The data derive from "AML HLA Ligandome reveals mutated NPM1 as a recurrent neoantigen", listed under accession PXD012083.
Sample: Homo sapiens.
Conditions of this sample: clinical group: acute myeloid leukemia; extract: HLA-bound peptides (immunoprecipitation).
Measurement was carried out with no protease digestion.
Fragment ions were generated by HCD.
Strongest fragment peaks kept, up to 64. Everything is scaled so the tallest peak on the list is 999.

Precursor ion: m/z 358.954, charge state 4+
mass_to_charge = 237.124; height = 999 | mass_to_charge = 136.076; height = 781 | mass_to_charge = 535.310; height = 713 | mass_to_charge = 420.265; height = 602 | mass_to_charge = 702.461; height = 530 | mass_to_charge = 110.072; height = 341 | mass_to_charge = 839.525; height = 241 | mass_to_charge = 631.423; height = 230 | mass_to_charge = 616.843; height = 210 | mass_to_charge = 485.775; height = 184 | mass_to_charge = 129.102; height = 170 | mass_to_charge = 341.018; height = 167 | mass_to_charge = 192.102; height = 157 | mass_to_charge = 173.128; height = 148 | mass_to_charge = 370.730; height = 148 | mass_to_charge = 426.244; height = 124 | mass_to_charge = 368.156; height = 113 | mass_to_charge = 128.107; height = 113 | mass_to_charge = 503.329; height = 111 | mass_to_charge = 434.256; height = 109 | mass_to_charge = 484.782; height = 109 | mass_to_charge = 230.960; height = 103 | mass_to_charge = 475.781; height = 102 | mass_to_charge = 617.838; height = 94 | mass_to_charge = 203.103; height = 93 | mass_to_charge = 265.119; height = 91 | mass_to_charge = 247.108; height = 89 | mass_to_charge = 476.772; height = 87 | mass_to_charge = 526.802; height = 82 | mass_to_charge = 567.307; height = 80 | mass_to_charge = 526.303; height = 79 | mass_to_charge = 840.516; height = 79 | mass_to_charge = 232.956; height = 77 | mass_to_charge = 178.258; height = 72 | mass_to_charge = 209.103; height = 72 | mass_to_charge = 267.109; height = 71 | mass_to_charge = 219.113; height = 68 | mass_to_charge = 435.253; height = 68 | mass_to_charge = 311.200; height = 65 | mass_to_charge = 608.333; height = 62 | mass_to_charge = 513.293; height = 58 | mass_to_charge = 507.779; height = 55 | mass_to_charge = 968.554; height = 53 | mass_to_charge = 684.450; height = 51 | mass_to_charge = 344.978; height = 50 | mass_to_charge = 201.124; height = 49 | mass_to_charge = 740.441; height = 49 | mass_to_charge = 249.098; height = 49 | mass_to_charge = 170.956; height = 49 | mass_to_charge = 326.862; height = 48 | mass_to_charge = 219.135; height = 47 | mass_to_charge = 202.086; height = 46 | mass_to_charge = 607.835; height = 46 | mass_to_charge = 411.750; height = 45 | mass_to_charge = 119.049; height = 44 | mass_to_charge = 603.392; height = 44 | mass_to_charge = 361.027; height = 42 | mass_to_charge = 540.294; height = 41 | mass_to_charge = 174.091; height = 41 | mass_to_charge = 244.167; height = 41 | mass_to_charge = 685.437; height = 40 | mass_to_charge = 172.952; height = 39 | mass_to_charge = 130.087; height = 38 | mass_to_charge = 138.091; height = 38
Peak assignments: 110.072 -> imm. H, 136.076 -> imm. Y, 173.128 -> a2, 201.124 -> b2, 209.103 -> int(HA), 219.135 -> y2, 237.124 -> int(TY-28), 247.108 -> int(TY-18), 249.098 -> int(EH-18), 265.119 -> int(TY), 267.109 -> int(EH), 368.156 -> int(TEH), 411.750 -> y7-17(2+), 420.265 -> y7(2+), 475.781 -> y8-18(2+), 484.782 -> y8(2+), 503.329 -> y4, 526.303 -> y9-18(2+), 526.802 -> y9-17(2+), 535.310 -> y9(2+), 607.835 -> b10(2+), 608.333 -> y10-17(2+), 616.843 -> y10(2+), 631.423 -> y5, 684.450 -> y6-18, 685.437 -> y6-17, 702.461 -> y6, 839.525 -> y7, 968.554 -> y8
Candidate peptides:
#1 VTYTEHAKRKTV | 0.99
Elemental formula: C63H105N19O19 | Backbone bonds with an ion: 8 of 11 | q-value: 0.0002 | Measured neutral mass: 1431.787 Da